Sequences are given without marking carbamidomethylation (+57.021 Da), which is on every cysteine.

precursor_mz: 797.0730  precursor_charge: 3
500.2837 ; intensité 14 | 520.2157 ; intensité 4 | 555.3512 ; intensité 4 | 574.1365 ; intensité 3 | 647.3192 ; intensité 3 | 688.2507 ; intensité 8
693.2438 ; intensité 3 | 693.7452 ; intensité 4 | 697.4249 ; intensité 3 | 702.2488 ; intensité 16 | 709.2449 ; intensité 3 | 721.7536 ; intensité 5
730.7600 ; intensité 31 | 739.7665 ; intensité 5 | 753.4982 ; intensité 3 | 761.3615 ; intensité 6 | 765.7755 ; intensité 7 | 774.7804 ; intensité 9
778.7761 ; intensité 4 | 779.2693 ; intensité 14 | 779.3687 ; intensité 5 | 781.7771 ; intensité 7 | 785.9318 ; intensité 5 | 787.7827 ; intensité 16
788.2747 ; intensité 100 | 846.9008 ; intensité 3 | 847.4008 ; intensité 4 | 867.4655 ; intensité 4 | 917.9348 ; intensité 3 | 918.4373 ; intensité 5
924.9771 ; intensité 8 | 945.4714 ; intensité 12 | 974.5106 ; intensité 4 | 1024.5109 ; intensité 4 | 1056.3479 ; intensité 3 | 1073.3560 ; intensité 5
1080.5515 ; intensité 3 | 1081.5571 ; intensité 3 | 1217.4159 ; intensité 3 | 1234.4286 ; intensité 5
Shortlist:
#1 TQILVAAGADLFGEEINM(ox)PQQK	very likely, 90%
PTMs: oxidation on M18
Elemental formula: C104H169N27O35S
Monoisotopic mass: 2388.1995 Da
Precursor mass error: -1.0 ppm
Intensity explained: 14%
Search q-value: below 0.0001
Organism: Staphylococcus aureus
Ion assignments:
y4: 500.2837
b5: 555.3512
y5: 647.3192
b7: 697.4249
y6: 761.3615
y15²⁺: 846.9008
y15²⁺+i: 847.4008
y17²⁺: 917.9348
y17²⁺+i: 918.4373
y20²⁺: 1080.5515

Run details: The sample was sourced from Staphylococcus aureus. Activity-based protein profiling was used to find active retaining glycosidases in methicillin-resistant Staphylococcus aureus as possible drug targets. Live USA300 JE2 cells were labelled with a cocktail of three biotinylated glycosidase probes or with DMSO vehicle, in three biological replicates, and the probe-bound proteins were enriched on streptavidin and identified by LC-MS/MS. Candidate enzymes were then tested by CRISPRi silencing for growth, biofilm formation and virulence. Conditions of this sample: strain: USA300 JE2; material: cells; medium: tryptic soy agar with 100 mM MgCl2; time: 24 h growth; extract: streptavidin enrichment of probe-labelled proteins. The sample was digested using trypsin. Spectra were recorded on LTQ Orbitrap using CID fragmentation.